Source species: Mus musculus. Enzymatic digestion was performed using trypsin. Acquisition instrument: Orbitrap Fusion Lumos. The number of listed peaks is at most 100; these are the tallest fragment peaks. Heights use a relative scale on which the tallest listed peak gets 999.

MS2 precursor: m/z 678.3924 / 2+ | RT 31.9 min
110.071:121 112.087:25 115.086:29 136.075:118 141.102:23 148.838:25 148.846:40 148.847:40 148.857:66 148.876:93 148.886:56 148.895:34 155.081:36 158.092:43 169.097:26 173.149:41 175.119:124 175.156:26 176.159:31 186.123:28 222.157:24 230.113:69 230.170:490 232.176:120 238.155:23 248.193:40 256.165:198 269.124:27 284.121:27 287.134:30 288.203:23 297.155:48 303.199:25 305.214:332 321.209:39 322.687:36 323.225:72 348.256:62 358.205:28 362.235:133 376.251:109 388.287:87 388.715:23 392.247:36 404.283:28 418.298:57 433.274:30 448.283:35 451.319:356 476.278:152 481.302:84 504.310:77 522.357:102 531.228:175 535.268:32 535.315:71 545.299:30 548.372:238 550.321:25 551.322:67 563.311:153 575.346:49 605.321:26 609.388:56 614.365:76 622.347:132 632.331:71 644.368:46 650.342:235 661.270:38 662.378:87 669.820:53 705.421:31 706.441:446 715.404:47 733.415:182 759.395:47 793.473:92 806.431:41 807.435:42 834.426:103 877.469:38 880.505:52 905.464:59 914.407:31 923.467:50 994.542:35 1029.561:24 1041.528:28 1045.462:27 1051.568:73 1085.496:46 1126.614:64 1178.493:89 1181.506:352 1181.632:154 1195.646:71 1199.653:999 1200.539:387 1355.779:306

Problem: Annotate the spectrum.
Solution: {"y1 +K(+304.21)": 451.319, "y2 +P": 548.372, "y4 +GT": 706.441, "y5 +S": 793.473, "y6 +S": 880.505, "y7 +N": 994.542, "b1 +(+304.21)-G": 362.235, "b2 +N": 476.278, "b3 +S": 563.311, "b4 +S": 650.342, "b7 +GTP": 905.464, "b3-H2O": 545.299, "b4-H2O": 632.331, "a2": 448.283, "a3": 535.315, "a4": 622.347, "a7": 877.469, "p": 1355.779, "cleaved tag": 305.214}

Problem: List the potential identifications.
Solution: (+304.21)-GNSSGTPK(+304.21)
Chance of being right: 99%

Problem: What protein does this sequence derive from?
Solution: Mitogen-activated protein kinase kinase kinase 11 (Map3k11, Q80XI6), residues 633 to 640.

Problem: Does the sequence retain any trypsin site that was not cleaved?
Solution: None.

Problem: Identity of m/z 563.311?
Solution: Assignment for m/z 563.311: b3, i.e. the first 3 residues (GNS), charge 1+.